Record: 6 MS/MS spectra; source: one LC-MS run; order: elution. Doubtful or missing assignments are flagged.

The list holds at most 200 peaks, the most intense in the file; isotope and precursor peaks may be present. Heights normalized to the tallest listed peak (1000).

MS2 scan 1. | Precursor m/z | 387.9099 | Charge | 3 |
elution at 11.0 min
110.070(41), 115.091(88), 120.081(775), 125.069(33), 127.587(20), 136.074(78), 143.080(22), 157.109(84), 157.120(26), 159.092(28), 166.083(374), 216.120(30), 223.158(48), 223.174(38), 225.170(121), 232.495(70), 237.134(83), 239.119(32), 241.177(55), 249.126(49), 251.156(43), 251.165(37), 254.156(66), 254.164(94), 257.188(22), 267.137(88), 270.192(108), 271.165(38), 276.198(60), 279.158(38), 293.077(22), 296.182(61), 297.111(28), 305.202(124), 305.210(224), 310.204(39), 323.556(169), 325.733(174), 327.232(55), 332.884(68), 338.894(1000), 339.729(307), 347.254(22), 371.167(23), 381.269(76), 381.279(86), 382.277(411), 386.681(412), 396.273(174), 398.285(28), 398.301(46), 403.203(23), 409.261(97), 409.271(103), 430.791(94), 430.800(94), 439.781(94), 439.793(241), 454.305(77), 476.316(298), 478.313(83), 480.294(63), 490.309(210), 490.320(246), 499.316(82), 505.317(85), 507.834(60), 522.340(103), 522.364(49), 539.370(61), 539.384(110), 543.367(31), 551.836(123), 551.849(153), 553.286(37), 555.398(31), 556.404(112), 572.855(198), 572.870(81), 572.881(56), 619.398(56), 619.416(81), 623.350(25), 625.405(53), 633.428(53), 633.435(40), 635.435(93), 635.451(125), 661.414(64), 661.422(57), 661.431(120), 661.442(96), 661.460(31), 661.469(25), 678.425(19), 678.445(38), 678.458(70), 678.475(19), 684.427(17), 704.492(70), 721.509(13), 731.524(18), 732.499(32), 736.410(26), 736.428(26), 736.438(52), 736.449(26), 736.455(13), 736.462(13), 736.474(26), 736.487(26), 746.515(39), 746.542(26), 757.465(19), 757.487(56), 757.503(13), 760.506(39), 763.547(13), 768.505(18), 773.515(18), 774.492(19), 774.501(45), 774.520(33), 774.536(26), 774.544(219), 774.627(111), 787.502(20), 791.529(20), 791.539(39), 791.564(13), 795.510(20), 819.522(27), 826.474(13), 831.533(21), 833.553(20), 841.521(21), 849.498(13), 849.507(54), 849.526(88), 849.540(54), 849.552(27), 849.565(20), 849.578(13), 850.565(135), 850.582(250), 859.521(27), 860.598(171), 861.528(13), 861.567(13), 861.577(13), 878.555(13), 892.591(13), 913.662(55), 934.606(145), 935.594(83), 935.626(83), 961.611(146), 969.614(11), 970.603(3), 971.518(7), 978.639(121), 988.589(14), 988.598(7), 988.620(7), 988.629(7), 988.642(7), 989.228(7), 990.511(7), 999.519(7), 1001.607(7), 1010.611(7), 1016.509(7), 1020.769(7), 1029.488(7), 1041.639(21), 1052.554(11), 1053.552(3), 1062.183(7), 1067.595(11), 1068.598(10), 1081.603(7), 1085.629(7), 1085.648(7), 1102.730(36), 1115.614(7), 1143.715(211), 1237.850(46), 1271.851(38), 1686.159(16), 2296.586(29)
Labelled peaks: 166.083 (y1 +F); 267.137 (y2 +T); 623.350 (y5 +RLS); 736.438 (y6 +L); 849.526 (y7 +I); 157.109 (b2 2+ +RR); 539.384 (b4 +IL); 270.192 (b4 2+); 249.126 (y2-H2O); 988.598 (y8-NH3); 296.182 (b2-NH3); 409.271 (b3-NH3); 678.458 (b5-NH3); 339.729 (b5-NH3 2+); 791.539 (b6-NH3); 396.273 (b6-NH3 2+); 878.555 (b7-NH3); 439.793 (b7-NH3 2+); 978.639 (b8-H2O); 490.309 (b8-NH3 2+); 398.301 (a3); 120.081 (immonium F)
Best match: RRILRLSTF
Probability: 85%
Competing matches: none found

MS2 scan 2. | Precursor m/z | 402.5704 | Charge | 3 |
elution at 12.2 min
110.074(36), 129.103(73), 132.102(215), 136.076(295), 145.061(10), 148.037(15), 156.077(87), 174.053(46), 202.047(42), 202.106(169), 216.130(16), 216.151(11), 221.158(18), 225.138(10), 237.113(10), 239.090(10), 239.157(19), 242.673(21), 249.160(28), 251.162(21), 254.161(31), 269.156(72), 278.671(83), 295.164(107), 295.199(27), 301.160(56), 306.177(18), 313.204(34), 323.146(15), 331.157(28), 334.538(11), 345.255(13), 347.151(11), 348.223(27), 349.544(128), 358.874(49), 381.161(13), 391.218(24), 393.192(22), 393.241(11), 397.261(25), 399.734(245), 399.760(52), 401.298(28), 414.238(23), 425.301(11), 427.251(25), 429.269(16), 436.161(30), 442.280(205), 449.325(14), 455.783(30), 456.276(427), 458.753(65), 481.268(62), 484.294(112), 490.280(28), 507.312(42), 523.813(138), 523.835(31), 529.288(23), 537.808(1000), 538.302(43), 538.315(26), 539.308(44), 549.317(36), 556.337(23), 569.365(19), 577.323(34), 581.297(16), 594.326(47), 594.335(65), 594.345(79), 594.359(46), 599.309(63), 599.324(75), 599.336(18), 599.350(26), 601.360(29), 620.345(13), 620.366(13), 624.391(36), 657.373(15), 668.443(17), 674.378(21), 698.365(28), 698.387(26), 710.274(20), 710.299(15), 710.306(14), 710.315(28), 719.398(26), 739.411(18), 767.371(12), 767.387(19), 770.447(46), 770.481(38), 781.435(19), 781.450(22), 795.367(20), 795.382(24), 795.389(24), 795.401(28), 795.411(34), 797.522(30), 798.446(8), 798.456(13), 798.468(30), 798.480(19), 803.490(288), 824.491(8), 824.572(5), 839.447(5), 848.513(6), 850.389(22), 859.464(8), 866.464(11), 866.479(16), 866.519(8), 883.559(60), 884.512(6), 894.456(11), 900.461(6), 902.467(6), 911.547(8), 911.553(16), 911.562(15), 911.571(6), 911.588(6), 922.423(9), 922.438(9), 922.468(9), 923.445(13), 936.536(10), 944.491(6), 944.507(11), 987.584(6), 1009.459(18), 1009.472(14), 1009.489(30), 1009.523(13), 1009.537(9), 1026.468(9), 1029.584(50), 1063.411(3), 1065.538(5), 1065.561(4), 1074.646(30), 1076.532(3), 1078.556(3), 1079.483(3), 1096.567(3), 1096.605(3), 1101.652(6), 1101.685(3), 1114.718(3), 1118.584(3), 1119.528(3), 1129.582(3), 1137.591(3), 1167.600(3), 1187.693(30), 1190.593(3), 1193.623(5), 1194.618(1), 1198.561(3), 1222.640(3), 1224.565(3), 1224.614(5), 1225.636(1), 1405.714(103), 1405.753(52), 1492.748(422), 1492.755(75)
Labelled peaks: 132.102 (y1 +I); 295.164 (y2 +Y); 313.204 (b2 +RR); 221.158 (b3 2+ +K); 556.337 (b4 +D); 278.671 (b4 2+); 798.468 (b6 +LE); 399.734 (b6 2+); 911.553 (b7 +L); 456.276 (b7 2+); 537.808 (b8 2+ +Y); 295.199 (b2-H2O); 539.308 (b4-NH3); 781.435 (b6-NH3); 391.218 (b6-NH3 2+); 529.288 (b8-NH3 2+); 136.076 (immonium Y)
Best match: RRKDLELYI
Probability: 95%
Competing matches: none found

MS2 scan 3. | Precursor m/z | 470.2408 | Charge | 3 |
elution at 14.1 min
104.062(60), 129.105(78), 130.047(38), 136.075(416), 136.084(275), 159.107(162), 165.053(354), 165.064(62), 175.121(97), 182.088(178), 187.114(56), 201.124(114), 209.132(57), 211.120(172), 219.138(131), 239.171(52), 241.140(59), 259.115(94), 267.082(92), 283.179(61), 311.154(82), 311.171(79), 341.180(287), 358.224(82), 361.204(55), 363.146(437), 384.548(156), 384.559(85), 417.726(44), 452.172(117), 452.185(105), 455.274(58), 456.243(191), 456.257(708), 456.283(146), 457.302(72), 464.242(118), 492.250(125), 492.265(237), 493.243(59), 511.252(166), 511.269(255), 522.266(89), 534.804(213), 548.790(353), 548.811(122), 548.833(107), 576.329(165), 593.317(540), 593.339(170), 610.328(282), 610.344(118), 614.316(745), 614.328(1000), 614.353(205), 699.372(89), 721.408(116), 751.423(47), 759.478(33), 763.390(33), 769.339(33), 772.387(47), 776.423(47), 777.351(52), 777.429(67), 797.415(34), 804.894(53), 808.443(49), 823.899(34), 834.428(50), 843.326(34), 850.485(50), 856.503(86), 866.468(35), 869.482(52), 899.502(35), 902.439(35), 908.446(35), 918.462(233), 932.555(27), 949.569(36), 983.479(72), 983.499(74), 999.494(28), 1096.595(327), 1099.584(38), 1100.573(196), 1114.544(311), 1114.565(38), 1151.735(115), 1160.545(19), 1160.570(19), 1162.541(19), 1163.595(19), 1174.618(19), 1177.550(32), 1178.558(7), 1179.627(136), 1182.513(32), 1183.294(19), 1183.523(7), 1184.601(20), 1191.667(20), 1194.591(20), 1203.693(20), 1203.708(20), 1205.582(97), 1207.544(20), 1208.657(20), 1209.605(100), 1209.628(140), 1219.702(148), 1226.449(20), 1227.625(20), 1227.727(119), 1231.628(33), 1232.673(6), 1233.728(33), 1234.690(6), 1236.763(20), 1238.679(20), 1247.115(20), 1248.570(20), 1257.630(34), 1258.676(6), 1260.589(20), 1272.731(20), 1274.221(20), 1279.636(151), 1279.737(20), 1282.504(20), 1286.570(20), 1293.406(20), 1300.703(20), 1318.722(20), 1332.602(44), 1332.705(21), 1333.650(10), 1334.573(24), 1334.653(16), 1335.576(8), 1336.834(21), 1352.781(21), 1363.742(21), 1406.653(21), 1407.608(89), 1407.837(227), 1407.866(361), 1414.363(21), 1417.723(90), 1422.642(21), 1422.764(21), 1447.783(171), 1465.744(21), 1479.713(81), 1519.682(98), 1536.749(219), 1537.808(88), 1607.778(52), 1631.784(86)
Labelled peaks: 456.257 (b4); 593.317 (b5 +H); 721.408 (b6 +K); 361.204 (b6 2+); 983.499 (b8 +FD); 492.250 (b8 2+); 1096.595 (b9 +L); 548.790 (b9 2+); 1227.625 (b10 +M); 614.316 (b10 2+); 211.120 (b2-NH3); 850.485 (b7-H2O); 1209.628 (b10-H2O); 464.242 (precursor-H2O 3+); 136.075 (immonium Y)
Best match: ARLDHKFDLMY
Probability: 90%
Competing matches: none found

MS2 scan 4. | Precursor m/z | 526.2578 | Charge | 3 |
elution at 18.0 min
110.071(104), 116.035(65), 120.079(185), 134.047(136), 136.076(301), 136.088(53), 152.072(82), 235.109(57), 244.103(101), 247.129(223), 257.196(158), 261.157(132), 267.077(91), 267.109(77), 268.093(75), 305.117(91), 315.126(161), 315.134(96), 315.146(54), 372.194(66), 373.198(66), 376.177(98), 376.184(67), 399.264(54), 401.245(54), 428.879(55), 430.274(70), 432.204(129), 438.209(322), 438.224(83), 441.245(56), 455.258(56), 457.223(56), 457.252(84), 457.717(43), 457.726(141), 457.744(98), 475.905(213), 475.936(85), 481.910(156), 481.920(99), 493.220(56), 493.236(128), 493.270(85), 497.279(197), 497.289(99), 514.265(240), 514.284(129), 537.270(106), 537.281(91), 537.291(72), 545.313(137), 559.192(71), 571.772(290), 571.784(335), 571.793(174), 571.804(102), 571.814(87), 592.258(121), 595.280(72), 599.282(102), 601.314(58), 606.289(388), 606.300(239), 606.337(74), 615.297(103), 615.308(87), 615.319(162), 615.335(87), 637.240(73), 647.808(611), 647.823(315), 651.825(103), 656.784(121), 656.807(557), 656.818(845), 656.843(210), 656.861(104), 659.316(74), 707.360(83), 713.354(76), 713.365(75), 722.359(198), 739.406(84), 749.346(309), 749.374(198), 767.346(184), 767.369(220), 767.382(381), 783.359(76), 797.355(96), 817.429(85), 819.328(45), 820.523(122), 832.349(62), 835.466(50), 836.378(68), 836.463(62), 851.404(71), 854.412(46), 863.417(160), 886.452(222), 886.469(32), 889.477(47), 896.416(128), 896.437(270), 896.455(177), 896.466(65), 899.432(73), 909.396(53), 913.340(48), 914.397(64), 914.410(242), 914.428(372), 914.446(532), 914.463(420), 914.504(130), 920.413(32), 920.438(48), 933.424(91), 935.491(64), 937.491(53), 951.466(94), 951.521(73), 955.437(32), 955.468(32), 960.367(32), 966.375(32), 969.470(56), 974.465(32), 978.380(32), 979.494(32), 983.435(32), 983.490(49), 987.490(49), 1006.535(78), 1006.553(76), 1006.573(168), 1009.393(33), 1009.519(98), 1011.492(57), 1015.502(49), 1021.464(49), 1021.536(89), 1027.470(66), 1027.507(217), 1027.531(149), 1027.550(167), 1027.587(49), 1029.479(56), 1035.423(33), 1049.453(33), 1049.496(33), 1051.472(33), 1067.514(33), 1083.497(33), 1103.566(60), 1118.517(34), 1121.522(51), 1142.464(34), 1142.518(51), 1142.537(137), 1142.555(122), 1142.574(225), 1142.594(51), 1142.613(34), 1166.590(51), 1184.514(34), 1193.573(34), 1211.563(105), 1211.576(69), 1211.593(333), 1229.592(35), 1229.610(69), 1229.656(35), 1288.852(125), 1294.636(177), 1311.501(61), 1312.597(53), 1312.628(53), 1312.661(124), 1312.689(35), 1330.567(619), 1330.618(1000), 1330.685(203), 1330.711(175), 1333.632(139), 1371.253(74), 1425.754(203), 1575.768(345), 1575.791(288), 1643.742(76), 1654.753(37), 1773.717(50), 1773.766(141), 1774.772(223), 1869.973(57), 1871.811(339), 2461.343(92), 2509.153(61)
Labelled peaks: no assignments
Best match: unassigned

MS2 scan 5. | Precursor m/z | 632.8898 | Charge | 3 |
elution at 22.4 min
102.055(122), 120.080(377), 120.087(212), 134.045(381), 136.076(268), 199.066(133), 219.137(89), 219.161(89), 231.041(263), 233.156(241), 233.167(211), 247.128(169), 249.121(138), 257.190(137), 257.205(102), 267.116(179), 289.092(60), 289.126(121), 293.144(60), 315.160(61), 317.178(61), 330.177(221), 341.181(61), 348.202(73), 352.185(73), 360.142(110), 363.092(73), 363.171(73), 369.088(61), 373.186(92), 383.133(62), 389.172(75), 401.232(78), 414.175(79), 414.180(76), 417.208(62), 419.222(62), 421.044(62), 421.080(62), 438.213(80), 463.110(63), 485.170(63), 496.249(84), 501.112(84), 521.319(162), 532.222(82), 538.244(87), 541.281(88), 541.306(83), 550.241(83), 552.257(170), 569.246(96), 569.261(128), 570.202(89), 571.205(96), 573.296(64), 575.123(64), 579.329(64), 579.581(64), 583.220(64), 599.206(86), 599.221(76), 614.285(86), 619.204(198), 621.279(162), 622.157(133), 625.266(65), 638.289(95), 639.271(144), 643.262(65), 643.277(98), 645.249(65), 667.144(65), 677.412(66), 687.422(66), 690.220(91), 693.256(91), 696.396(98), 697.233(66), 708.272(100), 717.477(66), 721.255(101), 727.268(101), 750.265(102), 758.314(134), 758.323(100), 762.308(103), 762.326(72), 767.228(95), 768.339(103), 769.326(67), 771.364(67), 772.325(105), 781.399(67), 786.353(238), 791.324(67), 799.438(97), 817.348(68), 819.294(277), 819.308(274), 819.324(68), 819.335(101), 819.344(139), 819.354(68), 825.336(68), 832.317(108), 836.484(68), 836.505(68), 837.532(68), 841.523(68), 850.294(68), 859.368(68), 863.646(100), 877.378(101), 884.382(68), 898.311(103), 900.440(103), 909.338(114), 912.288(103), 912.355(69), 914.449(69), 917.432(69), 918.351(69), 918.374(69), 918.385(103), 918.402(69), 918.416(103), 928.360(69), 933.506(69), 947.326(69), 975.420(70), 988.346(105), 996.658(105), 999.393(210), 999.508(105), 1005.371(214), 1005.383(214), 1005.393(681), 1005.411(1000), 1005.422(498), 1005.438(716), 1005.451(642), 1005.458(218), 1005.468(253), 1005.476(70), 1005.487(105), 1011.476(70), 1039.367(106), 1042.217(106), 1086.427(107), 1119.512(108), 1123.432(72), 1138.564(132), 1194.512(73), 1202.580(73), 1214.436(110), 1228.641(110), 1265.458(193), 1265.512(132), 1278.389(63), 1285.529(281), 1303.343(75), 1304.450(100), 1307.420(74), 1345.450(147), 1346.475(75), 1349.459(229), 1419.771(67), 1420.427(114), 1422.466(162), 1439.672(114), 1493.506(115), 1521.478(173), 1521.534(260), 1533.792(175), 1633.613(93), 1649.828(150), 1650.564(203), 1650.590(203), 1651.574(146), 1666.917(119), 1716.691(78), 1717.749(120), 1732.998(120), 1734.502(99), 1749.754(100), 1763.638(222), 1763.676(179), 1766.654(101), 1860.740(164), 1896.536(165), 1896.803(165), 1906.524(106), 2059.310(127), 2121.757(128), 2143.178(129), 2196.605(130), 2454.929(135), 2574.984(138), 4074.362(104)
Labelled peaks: no assignments
Best match: no peptide assigned

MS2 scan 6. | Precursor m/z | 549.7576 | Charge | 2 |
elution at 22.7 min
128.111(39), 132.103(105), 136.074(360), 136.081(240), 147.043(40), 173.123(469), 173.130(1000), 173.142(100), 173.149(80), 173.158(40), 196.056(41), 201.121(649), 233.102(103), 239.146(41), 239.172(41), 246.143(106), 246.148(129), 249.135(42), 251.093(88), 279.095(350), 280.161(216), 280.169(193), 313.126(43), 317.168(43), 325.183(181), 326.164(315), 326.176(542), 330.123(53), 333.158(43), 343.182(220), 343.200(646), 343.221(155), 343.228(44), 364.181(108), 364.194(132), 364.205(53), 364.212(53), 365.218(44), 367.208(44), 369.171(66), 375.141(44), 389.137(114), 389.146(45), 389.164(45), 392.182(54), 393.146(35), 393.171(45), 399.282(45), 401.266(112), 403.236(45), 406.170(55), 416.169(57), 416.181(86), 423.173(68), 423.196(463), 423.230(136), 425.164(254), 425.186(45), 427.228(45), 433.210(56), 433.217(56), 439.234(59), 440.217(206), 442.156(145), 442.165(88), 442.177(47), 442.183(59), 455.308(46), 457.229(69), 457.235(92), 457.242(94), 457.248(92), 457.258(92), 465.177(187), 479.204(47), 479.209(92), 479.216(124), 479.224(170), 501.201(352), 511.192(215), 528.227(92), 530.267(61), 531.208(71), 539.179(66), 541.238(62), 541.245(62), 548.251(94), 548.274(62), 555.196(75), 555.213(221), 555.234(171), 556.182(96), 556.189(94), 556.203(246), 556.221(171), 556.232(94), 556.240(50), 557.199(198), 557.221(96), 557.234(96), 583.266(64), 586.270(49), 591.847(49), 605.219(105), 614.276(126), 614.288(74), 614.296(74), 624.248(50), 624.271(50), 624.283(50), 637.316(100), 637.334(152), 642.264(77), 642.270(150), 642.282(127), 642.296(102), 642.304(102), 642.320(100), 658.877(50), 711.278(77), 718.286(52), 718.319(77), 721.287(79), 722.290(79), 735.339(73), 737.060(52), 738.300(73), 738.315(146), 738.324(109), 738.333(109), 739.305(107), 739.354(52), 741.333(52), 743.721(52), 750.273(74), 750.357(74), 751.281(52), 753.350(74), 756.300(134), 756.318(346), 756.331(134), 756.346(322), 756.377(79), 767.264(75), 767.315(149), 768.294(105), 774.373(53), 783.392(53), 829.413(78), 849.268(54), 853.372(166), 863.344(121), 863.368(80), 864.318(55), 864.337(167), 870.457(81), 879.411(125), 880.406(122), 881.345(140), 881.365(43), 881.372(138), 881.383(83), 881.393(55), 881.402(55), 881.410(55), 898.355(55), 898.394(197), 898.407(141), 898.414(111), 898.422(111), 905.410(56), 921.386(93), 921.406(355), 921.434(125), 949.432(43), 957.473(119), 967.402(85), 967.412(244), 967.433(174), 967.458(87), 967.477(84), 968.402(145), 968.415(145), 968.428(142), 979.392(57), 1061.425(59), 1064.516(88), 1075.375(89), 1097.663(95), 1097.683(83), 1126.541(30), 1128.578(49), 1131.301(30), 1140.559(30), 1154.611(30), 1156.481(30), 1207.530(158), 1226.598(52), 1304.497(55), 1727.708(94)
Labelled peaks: no assignments
Best match: no peptide assigned

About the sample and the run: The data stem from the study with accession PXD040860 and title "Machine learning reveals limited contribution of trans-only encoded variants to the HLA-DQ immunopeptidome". The sample under study is from Homo sapiens. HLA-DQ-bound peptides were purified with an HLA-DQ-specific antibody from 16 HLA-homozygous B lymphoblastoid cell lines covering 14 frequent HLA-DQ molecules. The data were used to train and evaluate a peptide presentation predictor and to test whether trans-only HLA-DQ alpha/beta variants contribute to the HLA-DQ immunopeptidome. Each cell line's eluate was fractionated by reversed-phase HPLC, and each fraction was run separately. The spectra come from peptides that were not subjected to protease digestion. The instrument in this experiment was TripleTOF 5600.